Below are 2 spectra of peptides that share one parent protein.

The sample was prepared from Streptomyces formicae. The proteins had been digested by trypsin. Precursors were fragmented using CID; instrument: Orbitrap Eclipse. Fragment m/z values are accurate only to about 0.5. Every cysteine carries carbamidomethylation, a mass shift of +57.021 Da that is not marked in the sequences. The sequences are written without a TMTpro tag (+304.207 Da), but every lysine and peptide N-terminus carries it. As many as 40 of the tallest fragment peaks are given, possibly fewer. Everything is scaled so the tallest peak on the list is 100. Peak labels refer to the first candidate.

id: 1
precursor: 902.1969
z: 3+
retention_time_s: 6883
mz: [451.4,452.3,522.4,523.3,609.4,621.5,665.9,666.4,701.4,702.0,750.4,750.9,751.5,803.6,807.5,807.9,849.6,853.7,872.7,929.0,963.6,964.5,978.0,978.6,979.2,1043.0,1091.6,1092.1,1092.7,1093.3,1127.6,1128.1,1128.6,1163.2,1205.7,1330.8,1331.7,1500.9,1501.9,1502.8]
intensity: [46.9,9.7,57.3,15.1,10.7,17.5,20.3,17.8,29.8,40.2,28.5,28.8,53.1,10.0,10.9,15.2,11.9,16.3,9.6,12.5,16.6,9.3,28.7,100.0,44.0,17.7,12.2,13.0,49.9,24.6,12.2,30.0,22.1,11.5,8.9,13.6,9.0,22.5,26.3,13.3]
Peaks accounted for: 451.4 y1+; 452.3 y1+ isotope; 522.4 y2+; 523.3 y2+ isotope; 609.4 b9++; 621.5 y3+; 665.9 b10++; 701.4 b11++; 750.4 y4+; 750.9 b12++; 803.6 b5+; 807.9 b13++; 849.6 y5+; 929.0 b15++; 963.6 y6+; 964.5 y6+ isotope; 978.0 b16++; 1043.0 b17++; 1091.6 y7+; 1092.1 b18++; 1093.3 y18++; 1128.1 b19++; 1128.6 b8-H2O+; 1330.8 b10+; 1331.7 b10+ isotope; 1500.9 b12+; 1501.9 b12+ isotope
Matches:
#1 NTAVLVEDAIAVLQNVEVAK (confidence 0.99)

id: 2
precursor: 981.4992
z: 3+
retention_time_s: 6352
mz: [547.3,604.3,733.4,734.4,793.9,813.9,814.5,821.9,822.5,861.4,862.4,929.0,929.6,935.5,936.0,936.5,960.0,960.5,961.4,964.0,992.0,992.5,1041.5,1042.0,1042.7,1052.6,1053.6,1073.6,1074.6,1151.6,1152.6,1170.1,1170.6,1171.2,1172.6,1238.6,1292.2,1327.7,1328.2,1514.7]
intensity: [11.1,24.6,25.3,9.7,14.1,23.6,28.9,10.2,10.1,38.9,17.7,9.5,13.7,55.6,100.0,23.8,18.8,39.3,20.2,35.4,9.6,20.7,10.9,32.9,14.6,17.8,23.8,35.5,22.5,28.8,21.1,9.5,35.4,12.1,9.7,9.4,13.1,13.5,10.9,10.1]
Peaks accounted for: 547.3 y5+; 604.3 y6+; 733.4 y7+; 734.4 y7+ isotope; 821.9 b13++; 822.5 b5+; 861.4 y8+; 862.4 y8+ isotope; 935.5 b15++; 960.5 y9+; 961.4 y9+ isotope; 992.5 b16++; 1042.0 b17++; 1052.6 b7+; 1073.6 y10+; 1074.6 y10+ isotope; 1151.6 b8+; 1152.6 b8+ isotope; 1170.1 y22++ or b19++; 1172.6 y11+; 1238.6 b9+; 1514.7 b11+
Matches:
#1 LADAFTEVSFEAGQVIVQEGDAADR (confidence 0.99)

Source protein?
cAMP-binding proteins-catabolite gene activator and regulatory subunit of cAMP-dependent protein kinase (KY5_2744, A0A291Q809).

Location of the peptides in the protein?
LADAFTEVSFEAGQVIVQEGDAADR (95-119), NTAVLVEDAIAVLQNVEVAK (438-457).

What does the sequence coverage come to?
45 of 462 residues, which is 10%.